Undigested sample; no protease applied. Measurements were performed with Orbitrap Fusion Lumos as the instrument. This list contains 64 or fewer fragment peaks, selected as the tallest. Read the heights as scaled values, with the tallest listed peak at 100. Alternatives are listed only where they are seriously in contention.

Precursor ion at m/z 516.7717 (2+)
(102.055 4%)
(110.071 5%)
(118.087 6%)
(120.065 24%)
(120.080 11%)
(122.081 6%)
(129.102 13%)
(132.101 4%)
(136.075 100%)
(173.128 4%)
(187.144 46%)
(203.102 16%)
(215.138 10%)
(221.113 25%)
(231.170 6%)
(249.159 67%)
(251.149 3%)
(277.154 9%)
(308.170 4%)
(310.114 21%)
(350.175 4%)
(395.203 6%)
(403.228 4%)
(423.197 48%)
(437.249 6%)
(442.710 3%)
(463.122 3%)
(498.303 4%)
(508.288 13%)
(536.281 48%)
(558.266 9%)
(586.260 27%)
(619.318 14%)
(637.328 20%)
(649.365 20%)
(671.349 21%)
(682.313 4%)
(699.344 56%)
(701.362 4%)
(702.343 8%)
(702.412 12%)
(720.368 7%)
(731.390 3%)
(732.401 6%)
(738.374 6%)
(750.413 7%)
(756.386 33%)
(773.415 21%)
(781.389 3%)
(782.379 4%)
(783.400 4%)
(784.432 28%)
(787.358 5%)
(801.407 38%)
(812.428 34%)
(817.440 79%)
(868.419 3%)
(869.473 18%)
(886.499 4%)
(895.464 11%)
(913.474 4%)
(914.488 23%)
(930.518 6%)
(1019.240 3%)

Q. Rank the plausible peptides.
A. YLDGHLITT
Certainty: 99%

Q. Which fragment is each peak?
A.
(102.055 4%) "y1-H2O"
(110.071 5%) "imm(H)"
(118.087 6%) "none"
(120.065 24%) "y1"
(120.080 11%) "none"
(122.081 6%) "none"
(129.102 13%) "none"
(132.101 4%) "none"
(136.075 100%) "imm(Y)"
(173.128 4%) "none"
(187.144 46%) "internal IT-CO"
(203.102 16%) "y2-H2O"
(215.138 10%) "internal IT"
(221.113 25%) "y2"
(231.170 6%) "none"
(249.159 67%) "a2"
(251.149 3%) "internal HL"
(277.154 9%) "b2"
(308.170 4%) "internal GHL"
(310.114 21%) "internal DGH"
(350.175 4%) "b6^2"
(395.203 6%) "none"
(403.228 4%) "none"
(423.197 48%) "internal LDGH"
(437.249 6%) "none"
(442.710 3%) "none"
(463.122 3%) "none"
(498.303 4%) "none"
(508.288 13%) "none"
(536.281 48%) "none"
(558.266 9%) "a5"
(586.260 27%) "b5"
(619.318 14%) "none"
(637.328 20%) "none"
(649.365 20%) "none"
(671.349 21%) "a6"
(682.313 4%) "none"
(699.344 56%) "b6"
(701.362 4%) "none"
(702.343 8%) "none"
(702.412 12%) "none"
(720.368 7%) "none"
(731.390 3%) "none"
(732.401 6%) "none"
(738.374 6%) "y7-H2O"
(750.413 7%) "none"
(756.386 33%) "y7"
(773.415 21%) "none"
(781.389 3%) "none"
(782.379 4%) "none"
(783.400 4%) "none"
(784.432 28%) "a7"
(787.358 5%) "none"
(801.407 38%) "none"
(812.428 34%) "b7"
(817.440 79%) "none"
(868.419 3%) "none"
(869.473 18%) "y8"
(886.499 4%) "none"
(895.464 11%) "b8-H2O"
(913.474 4%) "b8"
(914.488 23%) "none"
(930.518 6%) "none"
(1019.240 3%) "none"

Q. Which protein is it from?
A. NAD kinase (NADK, O95544, Homo sapiens), residues 302 to 310.

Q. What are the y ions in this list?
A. y1, y2, y7 and y8.

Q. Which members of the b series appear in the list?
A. b2, b5, b6, b7 and b8.

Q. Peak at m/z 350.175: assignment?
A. The peak at m/z 350.175 belongs to b6^2, i.e. the first 6 residues (YLDGHL), charge 2+.